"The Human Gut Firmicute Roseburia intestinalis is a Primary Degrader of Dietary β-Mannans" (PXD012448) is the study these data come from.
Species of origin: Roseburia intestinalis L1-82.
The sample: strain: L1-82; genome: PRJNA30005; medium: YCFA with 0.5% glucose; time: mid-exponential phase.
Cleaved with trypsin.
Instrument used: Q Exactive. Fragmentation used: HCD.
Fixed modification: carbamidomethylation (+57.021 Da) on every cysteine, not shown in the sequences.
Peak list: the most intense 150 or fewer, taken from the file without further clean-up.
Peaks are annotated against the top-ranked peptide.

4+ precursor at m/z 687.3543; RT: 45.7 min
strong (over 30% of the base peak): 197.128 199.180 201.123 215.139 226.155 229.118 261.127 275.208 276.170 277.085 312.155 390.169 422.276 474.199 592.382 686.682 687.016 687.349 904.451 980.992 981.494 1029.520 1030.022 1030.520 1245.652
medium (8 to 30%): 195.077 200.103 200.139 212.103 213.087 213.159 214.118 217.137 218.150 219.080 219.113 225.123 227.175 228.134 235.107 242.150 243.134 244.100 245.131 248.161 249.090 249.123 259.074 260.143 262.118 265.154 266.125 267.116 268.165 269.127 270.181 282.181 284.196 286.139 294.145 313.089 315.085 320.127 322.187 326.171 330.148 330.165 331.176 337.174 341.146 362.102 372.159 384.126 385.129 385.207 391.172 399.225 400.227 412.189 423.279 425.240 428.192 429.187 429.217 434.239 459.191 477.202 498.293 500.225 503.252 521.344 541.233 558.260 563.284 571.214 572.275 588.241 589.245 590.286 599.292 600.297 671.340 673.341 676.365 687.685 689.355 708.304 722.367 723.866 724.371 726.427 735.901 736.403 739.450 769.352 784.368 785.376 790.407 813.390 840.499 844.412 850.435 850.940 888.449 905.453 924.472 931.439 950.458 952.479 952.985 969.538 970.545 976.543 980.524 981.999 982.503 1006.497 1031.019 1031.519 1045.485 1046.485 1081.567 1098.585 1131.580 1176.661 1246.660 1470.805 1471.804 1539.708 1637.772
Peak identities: 275.208 (y2 +KK), 422.276 (y3 +F), 521.344 (y4 +V), 592.382 (y5 +A), 739.450 (y6 +F), 840.499 (y7 +T), 969.538 (y8 +E), 1098.585 (y9 +E), 1245.652 (y10 +F), 1470.805 (y12 +PK), 735.901 (y12^2), 850.435 (y14^2 +DN), 952.479 (y16^2 +GF), 980.992 (y17^2 +G), 1029.520 (y18^2 +P), 261.127 (b2 +LM(ox)), 390.169 (b3 +E), 503.252 (b4 +L), 590.286 (b5 +S), 689.355 (b6 +V), 197.128 (b2-64), 326.171 (b3-64), 372.159 (b3-18), 572.275 (b5-18), 671.340 (b6-18), 687.349 (p^4), 212.103 (int PGG), 262.118 (int GGF), 312.155 (int ELS-18), 320.127 (int GFD), 330.165 (int ELS), 474.199 (int FDNP), 477.202 (int M(ox)ELS), 588.241 (int PGGFDN), 391.172 (b3 isotope), 423.279 (y3 isotope), 589.245 (int PGGFDN isotope), 736.403 (y12^2 isotope), 850.940 (y14^2 isotope), 952.985 (y16^2 isotope), 970.545 (y8 isotope), 981.494 (y17^2 isotope), 981.999 (y17^2 2nd isotope), 982.503 (y17^2 3rd isotope), 1030.022 (y18^2 isotope), 1030.520 (y18^2 2nd isotope), 1031.019 (y18^2 3rd isotope), 1246.660 (y10 isotope), 1471.804 (y12 isotope)
Call: LM(ox)ELSVPGGFDNPKFEETFAVFKK
Reliability: 99%
Mods: oxidation on M2
Elemental formula: C128H192N28O37S
Error: +5.7 ppm
Cleavages seen: 18 of 23
Neutral mass: 2745.388 Da